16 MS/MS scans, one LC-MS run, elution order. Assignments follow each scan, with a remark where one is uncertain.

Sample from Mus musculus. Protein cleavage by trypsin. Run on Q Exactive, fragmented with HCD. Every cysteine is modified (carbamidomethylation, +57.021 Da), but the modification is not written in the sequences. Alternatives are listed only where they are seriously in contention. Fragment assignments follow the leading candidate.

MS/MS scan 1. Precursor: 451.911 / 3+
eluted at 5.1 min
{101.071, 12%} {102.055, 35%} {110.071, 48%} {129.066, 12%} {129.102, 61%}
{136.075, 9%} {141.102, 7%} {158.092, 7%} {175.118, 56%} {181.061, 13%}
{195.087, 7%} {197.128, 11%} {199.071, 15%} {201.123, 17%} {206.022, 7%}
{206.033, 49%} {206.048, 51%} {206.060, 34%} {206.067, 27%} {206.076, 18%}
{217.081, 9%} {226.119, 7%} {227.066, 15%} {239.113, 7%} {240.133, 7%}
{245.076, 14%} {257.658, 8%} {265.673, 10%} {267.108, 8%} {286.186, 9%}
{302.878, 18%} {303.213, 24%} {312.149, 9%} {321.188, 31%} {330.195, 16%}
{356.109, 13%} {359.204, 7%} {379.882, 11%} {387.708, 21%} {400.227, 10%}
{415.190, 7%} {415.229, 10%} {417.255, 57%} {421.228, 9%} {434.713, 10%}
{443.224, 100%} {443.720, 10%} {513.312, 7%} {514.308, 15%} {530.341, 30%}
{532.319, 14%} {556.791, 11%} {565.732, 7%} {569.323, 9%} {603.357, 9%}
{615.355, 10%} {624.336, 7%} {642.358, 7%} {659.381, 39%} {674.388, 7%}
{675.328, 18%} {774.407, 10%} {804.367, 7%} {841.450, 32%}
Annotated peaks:
101.071	a2+
102.055	Imm-E
129.066	b2+
158.092	y1-NH3+
175.118	y1+
257.658	y4++
286.186	y2-NH3+
303.213	y2+
379.882	y10+++
400.227	y3-NH3+
417.255	y3+
421.228	y7++
514.308	y4+
569.323	y10++
615.355	y5+
624.336	PAKPET internal
841.450	y7+
Sequence: AGSPAKPETPNKR via the M+1 peak, very likely, 90%
Molecular formula: C57H97N19O19
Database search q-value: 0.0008

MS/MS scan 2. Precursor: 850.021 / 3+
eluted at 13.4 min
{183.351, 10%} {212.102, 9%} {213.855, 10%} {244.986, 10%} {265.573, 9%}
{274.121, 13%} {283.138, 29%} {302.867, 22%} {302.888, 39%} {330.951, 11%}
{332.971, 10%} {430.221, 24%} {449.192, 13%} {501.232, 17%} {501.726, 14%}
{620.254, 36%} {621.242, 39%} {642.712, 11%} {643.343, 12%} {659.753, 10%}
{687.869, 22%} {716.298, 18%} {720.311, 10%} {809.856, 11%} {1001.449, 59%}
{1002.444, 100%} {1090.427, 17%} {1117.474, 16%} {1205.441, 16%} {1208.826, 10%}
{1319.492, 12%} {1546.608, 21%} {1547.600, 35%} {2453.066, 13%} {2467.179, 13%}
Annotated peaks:
274.121	b2+
283.138	PNA internal
430.221	b3+
449.192	y3+
501.726	y9++
621.242	y5+
659.753	b10++
716.298	b11++
720.311	y6+
1002.444	y9+
1117.474	y10+
1546.608	b12+
1547.600	b12+ isotope
Sequence: LCRPCQCNDNIDPNAVGN(+0.98)CNR, likely, 75% or LCRPCQCN(+0.98)DNIDPNAVGNCNR, long shot, 5%
Too few site-determining ions to place the modification firmly.

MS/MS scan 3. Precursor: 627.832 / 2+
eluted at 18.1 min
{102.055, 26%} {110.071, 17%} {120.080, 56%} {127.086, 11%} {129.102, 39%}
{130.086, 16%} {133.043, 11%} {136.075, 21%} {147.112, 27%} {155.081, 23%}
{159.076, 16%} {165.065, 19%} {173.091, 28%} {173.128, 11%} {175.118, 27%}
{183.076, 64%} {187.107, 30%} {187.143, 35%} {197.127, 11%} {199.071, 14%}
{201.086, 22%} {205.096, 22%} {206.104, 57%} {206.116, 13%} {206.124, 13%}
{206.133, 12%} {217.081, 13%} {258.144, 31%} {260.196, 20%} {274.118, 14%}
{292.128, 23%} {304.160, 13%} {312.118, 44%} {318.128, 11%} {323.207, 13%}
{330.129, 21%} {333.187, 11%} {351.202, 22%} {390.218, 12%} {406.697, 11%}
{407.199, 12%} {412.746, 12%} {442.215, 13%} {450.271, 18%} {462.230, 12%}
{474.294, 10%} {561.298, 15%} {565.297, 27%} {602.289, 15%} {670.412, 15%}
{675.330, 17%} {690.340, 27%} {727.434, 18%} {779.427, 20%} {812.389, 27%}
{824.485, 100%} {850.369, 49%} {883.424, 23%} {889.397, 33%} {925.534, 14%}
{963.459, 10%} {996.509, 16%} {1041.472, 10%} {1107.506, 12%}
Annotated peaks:
102.055	Imm-E
129.102	y1-H2O+
130.086	y1-NH3+
147.112	y1+
173.091	a2+
183.076	b2-H2O+
201.086	b2+
260.196	y2+
312.118	b3-H2O+
318.128	SET internal
330.129	b3+
351.202	PGPV internal
412.746	y8++
450.271	PGPVV internal
474.294	y4+
565.297	PGPVVD internal
670.412	y6+
727.434	y7+
824.485	y8+
925.534	y9+
Sequence: (+42.01)-ASETPGPVVDLK, very likely, 85%
Molecular formula: C55H91N13O20
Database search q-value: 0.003

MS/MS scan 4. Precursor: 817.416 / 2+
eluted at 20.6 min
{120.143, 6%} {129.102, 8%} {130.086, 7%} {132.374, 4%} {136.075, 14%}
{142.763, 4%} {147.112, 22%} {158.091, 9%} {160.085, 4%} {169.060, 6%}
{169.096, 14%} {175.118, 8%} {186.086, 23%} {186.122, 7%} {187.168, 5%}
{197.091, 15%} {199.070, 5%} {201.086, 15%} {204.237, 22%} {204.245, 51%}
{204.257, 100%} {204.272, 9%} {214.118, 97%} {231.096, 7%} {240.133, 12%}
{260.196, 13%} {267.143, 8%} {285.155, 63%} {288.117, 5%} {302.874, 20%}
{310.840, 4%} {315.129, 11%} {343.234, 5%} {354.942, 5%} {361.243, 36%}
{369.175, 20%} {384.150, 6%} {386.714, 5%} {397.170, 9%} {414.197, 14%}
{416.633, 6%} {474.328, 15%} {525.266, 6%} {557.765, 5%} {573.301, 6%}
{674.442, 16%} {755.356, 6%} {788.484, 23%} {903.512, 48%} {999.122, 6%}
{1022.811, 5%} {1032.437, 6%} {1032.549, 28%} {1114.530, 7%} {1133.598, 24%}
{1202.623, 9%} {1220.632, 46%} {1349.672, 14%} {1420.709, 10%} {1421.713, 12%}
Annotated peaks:
129.102	y1-H2O+
130.086	y1-NH3+
147.112	y1+
158.091	NA-CO internal
186.086	NA internal
186.122	a2+
197.091	b2-NH3+
201.086	AE internal
214.118	b2+
231.096	TE internal
260.196	y2+
267.143	b3-H2O+
285.155	b3+
288.117	AES internal
315.129	NAE internal
343.234	y3-H2O+
361.243	y3+
397.170	b4-NH3+
414.197	b4+
474.328	y4+
674.442	y6+
788.484	y7+
903.512	y8+
1032.549	y9+
1133.598	y10+
1202.623	y11-H2O+
1220.632	y11+
1349.672	y12+
1420.709	y13+
1421.713	y13+ isotope
Sequence: VNAESTEN(+0.98)NSLLTIK, very likely, 95% or VNAESTENN(+0.98)SLLTIK, long shot, 5%
Too few site-determining ions to place the modification firmly.
Molecular formula: C68H116N18O28
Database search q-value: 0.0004

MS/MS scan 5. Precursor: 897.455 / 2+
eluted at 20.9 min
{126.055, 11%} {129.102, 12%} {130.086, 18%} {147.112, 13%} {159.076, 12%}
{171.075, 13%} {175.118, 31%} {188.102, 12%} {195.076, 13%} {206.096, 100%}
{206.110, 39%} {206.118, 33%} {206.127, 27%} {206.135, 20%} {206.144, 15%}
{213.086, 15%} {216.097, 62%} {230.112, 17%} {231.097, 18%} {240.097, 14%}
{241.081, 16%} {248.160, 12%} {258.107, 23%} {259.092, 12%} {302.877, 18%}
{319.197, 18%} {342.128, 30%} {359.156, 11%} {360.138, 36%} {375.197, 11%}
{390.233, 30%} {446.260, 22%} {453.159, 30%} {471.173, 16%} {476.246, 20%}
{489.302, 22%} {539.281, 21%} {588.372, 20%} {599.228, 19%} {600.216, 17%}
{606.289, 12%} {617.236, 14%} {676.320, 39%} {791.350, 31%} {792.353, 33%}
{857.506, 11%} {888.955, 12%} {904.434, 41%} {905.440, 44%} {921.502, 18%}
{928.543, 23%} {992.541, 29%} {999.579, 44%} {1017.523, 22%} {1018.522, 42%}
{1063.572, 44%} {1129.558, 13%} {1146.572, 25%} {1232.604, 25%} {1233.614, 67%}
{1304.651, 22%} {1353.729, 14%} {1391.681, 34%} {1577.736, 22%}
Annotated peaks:
129.102	y1-H2O+
130.086	y1-NH3+
147.112	y1+
230.112	a2+
240.097	b2-H2O+
241.081	b2-NH3+
258.107	b2+
319.197	y3+
342.128	b3-NH3+
359.156	b3+
360.138	ETE internal
390.233	y4+
471.173	b4-NH3+
489.302	y5+
588.372	y6+
599.228	b5-H2O+
600.216	b5-NH3+
617.236	b5+
857.506	y9-CH4SO+
921.502	y9+
928.543	y10-CH4SO+
992.541	y10+
999.579	y11-CH4SO+
1063.572	y11+
Sequence: QETEEIAASM(+15.99)VVVATAK via the M+1 peak, near certain, 98%
Molecular formula: C75H129N19O29S
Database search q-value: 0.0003

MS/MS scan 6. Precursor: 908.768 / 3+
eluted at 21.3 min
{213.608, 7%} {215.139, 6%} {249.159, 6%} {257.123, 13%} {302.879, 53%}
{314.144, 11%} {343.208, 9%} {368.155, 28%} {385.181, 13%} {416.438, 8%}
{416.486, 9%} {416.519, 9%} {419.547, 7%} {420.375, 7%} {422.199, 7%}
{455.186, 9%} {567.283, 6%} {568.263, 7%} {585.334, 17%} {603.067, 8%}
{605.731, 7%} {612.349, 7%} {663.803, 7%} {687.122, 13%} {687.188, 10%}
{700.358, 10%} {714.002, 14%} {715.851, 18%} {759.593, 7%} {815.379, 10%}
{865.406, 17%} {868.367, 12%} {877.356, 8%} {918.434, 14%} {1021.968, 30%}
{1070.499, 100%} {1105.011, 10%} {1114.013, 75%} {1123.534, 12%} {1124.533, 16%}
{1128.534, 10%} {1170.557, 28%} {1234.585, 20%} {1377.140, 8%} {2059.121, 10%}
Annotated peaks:
215.139	IT internal
257.123	b3+
314.144	b4+
343.208	y3+
368.155	b5-NH3+
385.181	b5+
567.283	b7-H2O+
568.263	b7-NH3+
585.334	y5+
700.358	y6+
715.851	y12++
815.379	y7+
865.406	y15++
1021.968	y18++
1105.011	y20-H2O++
1114.013	y20++
1170.557	y21++
1234.585	y23++
Sequence: NAAGAISPPSEPSDAITCR(+14.02)DDLEAPR, long shot, 25% or NAAGAISPPSEPSDAITCRD(+14.02)DLEAPR, long shot, 10%
Too few site-determining ions to place the modification firmly.

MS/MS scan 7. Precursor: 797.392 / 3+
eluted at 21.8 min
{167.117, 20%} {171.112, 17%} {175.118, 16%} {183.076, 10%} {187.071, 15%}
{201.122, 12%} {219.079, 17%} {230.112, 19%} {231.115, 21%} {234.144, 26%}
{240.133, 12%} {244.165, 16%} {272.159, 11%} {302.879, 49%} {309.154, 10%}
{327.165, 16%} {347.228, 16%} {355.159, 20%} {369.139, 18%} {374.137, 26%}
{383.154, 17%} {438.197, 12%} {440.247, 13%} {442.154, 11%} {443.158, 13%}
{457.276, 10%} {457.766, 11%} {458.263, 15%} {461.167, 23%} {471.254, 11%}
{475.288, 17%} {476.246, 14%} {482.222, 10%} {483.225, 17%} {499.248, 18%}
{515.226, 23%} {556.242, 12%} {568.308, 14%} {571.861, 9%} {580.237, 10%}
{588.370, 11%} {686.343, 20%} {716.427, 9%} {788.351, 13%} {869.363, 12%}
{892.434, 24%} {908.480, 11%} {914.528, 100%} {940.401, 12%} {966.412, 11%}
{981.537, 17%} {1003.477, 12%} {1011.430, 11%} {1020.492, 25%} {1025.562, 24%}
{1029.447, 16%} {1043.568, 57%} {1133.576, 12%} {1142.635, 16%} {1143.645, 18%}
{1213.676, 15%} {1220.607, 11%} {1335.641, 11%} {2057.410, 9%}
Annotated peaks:
183.076	b2-NH3+
234.144	y2+
309.154	PTQ-H2O internal
327.165	PTQ internal
347.228	y3+
369.139	b4-NH3+
440.247	PTQI internal
457.276	y4-H2O+
457.766	y8++
458.263	y4-NH3+
471.254	a5+
475.288	y4+
482.222	b5-NH3+
499.248	b5+
568.308	PTQIQ internal
588.370	y5+
716.427	y6+
869.363	b9-H2O+
914.528	y8+
940.401	b10-H2O+
1011.430	b11-H2O+
1025.562	y9-H2O+
1029.447	b11+
1043.568	y9+
1142.635	y10+
1143.645	y10+ isotope
1213.676	y11+
Sequence: QAEGLSEN(+0.98)GAAM(+15.99)AVEPTQIQLSK via the M+1 peak, likely, 80% or Q(+0.98)AEGLSENGAAM(+15.99)AVEPTQIQLSK via the M+1 peak, long shot, 5%

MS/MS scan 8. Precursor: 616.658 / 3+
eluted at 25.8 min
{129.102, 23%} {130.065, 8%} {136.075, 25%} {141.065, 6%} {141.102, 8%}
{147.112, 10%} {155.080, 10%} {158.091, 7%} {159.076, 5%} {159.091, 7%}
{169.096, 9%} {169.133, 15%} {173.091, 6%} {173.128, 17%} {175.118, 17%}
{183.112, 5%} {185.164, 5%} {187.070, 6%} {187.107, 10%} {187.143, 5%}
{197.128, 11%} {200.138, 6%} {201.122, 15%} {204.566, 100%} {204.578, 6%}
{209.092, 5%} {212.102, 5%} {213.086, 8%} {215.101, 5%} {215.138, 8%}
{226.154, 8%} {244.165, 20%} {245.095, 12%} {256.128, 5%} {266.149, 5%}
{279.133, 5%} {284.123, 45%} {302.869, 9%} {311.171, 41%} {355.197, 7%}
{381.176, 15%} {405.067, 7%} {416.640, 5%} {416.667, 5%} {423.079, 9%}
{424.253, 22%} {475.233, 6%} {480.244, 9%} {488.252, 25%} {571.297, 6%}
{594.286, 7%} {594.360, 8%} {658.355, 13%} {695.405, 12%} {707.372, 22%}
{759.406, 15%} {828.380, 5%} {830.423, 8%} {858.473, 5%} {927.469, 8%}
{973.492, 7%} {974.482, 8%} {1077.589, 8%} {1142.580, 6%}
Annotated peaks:
129.102	y1-H2O+
147.112	y1+
155.080	b2+
226.154	y2-H2O+
244.165	y2+
256.128	a3+
284.123	b3+
311.171	PVN internal
381.176	b4+
424.253	y4-CH4SO+
480.244	b5+
488.252	y4+
571.297	y11++
594.286	b6+
594.360	y6-CH4SO+
658.355	y6+
695.405	y7-CH4SO+
707.372	b7+
759.406	y7+
858.473	y8+
973.492	y9+
1077.589	y11-CH4SO+
Sequence: (+26.02)-AGEPVNIPADVTGLPM(+15.99)PK, likely, 80% or (+26.02)-AGEPVNIPADVTGLP(+15.99)MPK, long shot, 10%
Too few site-determining ions to place the modification firmly.

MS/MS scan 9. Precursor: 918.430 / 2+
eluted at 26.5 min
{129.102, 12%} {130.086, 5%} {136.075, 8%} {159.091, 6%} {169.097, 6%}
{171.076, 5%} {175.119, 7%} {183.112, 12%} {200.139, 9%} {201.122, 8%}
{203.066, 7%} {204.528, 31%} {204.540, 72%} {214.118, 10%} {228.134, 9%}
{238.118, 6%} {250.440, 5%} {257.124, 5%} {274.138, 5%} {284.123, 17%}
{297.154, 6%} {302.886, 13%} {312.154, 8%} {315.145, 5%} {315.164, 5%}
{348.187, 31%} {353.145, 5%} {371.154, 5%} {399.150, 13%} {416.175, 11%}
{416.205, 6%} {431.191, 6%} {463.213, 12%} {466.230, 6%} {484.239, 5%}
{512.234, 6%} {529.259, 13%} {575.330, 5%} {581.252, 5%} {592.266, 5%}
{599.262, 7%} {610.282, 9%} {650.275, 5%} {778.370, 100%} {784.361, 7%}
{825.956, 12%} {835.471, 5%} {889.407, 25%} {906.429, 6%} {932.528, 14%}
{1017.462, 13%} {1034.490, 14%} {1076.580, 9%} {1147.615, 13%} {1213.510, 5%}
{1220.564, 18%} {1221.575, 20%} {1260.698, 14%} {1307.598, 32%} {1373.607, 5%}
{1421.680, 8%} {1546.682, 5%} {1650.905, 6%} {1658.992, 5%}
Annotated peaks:
129.102	y1-H2O+
130.086	y1-NH3+
159.091	Imm-W
169.097	PA internal
183.112	LS-H2O internal
200.139	NL-CO internal
201.122	LS internal
203.066	b2+
214.118	VN internal
228.134	NL internal
257.124	QQ internal
274.138	a3+
284.123	b3-H2O+
297.154	QPA internal
315.145	WQ internal
315.164	NLS internal
348.187	y4+
399.150	b4-NH3+
416.175	b4+
431.191	PAFD internal
463.213	y5+
512.234	b5-NH3+
529.259	b5+
592.266	y6-H2O+
599.262	b6-NH3+
610.282	y6+
778.370	y8+
784.361	b7-H2O+
889.407	y9-NH3+
906.429	y9+
1017.462	y10-NH3+
1034.490	y10+
1220.564	y11+
1221.575	y11+ isotope
1307.598	y12+
Sequence: N(+0.98)SVNLSWQQPAFDGGSK, very likely, 95%
Molecular formula: C80H118N22O28
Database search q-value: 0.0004

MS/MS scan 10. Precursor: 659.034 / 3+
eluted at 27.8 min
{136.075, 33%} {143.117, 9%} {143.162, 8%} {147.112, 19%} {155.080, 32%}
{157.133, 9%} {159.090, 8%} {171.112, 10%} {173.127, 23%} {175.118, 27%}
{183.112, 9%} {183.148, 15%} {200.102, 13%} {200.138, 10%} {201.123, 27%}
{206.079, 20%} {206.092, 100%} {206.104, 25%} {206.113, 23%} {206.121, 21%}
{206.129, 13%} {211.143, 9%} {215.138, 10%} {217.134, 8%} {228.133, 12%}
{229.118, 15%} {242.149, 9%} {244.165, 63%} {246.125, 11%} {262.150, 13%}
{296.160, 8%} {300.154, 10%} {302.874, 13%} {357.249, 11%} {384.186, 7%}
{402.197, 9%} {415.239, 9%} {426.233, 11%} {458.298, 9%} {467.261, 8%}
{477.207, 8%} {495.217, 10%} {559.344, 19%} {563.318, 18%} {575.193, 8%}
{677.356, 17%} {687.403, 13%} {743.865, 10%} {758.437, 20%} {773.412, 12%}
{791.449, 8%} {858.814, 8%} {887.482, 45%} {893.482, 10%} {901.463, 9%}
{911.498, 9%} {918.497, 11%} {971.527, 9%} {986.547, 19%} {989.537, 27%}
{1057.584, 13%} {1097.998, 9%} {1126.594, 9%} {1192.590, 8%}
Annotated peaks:
147.112	y1+
155.080	b2+
244.165	y2+
296.160	PPT internal
300.154	AVQ(+0.98) internal
357.249	y3+
402.197	AQTT internal
426.233	PTLN internal
458.298	y4+
559.344	y5+
563.318	b6+
677.356	b7+
687.403	y6+
758.437	y7+
773.412	b8-NH3+
887.482	y8+
901.463	b9-NH3+
918.497	b9+
971.527	b10-H2O+
986.547	y9+
989.537	b10+
1057.584	y10+
Sequence: GPPPTLNLQAVQ(+0.98)AQTTLPK, near certain, 99%
Molecular formula: C88H147N23O28
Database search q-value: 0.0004

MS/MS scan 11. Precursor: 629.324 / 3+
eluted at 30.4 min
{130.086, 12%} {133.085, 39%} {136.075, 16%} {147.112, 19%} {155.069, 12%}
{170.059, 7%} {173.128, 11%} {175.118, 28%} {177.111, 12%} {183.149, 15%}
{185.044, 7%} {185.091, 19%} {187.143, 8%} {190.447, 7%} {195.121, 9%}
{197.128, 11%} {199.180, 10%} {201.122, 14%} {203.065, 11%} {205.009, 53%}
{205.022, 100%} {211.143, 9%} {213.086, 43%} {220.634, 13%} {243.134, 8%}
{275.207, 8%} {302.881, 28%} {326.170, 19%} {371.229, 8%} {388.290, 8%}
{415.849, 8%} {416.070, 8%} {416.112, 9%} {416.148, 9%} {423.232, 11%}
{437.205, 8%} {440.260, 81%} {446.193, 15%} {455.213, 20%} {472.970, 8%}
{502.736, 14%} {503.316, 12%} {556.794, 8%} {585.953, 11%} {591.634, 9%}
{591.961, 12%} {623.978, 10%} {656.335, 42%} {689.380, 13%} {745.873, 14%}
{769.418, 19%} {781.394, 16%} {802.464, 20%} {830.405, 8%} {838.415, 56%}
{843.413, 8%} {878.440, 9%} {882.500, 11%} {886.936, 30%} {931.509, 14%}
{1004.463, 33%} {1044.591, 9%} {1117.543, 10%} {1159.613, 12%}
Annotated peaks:
175.118	y1+
183.149	a2+
211.143	b2+
220.634	y4++
423.232	y4-NH3+
440.260	y4+
656.335	y6+
745.873	y13++
769.418	y7+
781.394	y14++
838.415	y15++
882.500	y8+
886.936	y16++
1004.463	b9+
1117.543	b10+
Sequence: LPNANETLELLSEPPAR with a sodium ion in place of a proton (+21.982 Da) (unlocalised), very likely, 90%

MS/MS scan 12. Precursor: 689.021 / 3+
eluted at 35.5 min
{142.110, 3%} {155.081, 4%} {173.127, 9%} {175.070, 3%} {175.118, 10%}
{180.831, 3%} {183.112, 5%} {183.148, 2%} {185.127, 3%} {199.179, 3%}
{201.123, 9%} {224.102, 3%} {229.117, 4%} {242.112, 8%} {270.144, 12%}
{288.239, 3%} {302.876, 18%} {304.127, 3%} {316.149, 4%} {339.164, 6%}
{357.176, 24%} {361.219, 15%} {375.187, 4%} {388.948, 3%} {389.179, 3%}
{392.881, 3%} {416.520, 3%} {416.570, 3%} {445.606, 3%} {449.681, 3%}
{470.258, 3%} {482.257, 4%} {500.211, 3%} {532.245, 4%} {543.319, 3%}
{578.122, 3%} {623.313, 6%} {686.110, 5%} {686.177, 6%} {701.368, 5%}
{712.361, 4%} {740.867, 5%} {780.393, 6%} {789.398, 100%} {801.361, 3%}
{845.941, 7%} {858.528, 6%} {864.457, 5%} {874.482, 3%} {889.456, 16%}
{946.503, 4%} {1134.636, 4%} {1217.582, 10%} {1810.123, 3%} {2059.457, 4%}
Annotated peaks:
155.081	PG internal
173.127	SI-CO internal
175.070	b2+
175.118	y1+
183.112	SI-H2O internal
201.123	SI internal
270.144	b3-H2O+
357.176	b4-H2O+
361.219	y3+
375.187	b4+
470.258	b5-H2O+
500.211	PGPPE(+21.98) internal
623.313	y5+
712.361	y12++
740.867	y13++
780.393	y14-H2O++
789.398	y14++
845.941	y15++
864.457	y7+
889.456	y16++
Sequence: SSISIPGPPETLQIFDVSR with a sodium ion in place of a proton (+21.982 Da) (unlocalised), very likely, 90%

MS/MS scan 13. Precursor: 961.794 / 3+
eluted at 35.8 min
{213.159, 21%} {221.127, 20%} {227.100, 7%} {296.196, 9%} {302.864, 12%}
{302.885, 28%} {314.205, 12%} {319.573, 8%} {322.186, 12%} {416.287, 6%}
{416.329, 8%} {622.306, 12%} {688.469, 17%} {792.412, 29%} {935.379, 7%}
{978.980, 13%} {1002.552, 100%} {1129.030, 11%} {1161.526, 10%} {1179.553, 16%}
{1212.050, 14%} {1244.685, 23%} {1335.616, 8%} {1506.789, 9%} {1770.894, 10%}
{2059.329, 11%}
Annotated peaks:
213.159	b2+
296.196	b3-H2O+
314.205	b3+
322.186	y2+
622.306	y4+
792.412	y6+
978.980	y16++
1002.552	y8+
1244.685	y10+
1335.616	y22++
1506.789	y12+
1770.894	y14+
Sequence: VITFTGCM(+15.99)GETYFDNKPIGLWNFR via the M+1 peak, very likely, 90%
Molecular formula: C132H192N32O37S2
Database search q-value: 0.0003

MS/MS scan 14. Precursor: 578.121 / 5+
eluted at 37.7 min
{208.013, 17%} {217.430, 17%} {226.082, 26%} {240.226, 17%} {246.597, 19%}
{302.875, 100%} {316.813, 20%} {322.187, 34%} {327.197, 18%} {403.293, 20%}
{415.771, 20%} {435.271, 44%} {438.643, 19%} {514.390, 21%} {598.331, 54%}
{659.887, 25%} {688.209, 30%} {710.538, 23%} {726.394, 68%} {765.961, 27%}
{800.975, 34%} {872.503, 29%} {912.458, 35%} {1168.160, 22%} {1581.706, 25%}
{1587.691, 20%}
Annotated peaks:
322.187	y2+
435.271	y3+
598.331	y4+
659.887	b12++
726.394	y5+
765.961	b14++
800.975	b15-NH3++
912.458	y7+
Sequence: VVTLKPTVLEHTVISLNEGEQYLFR via the M+1 peak, very likely, 90%
Molecular formula: C132H213N33O39
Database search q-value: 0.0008

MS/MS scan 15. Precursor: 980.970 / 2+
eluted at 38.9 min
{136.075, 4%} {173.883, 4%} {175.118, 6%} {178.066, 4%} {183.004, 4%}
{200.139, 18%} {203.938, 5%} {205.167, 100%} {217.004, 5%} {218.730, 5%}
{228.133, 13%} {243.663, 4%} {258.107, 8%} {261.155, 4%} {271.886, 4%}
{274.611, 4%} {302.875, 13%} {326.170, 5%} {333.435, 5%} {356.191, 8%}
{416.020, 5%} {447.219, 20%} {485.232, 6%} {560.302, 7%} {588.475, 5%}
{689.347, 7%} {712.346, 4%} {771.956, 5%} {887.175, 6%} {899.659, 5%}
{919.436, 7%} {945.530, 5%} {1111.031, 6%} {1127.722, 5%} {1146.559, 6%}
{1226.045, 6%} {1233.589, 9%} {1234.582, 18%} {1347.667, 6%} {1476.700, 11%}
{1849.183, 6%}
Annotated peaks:
200.139	a2+
228.133	b2+
261.155	y3+
356.191	b3+
447.219	y5+
485.232	b4+
560.302	y6+
689.347	y7+
919.436	y9+
1234.582	y12+
1347.667	y13+
1476.700	y14+
Sequence: NLQEEISDLTEQ(+0.98)LGEGGK, near certain, 98%
Molecular formula: C81H133N21O35
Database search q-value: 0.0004

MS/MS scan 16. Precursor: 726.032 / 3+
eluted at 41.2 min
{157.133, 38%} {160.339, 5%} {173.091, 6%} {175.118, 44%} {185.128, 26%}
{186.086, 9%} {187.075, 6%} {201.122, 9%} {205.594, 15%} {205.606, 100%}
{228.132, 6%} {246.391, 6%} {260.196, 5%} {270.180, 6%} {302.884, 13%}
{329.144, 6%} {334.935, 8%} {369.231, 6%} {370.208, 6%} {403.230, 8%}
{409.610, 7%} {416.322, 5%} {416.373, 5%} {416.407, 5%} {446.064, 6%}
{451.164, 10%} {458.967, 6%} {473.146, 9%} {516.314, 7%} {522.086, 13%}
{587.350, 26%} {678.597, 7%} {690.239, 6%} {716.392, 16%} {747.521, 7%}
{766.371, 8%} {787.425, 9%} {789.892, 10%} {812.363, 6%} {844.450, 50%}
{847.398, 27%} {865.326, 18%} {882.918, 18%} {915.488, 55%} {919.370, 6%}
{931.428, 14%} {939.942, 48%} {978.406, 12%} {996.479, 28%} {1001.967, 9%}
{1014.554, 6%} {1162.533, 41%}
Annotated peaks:
157.133	a2+
175.118	y1+
185.128	b2+
186.086	NA internal
228.132	IN internal
329.144	NDV internal
403.230	y3+
516.314	y4+
587.350	y5+
716.392	y6+
787.425	y7+
789.892	y15++
844.450	y8+
847.398	y16++
882.918	y17++
915.488	y9+
931.428	y18-NH3++
939.942	y18++
996.479	y19++
1014.554	y10+
1162.533	b11+
Sequence: ALINADELANDVAGAEALLDR with a sodium ion in place of a proton (+21.982 Da); the site is not settled, very likely, 90%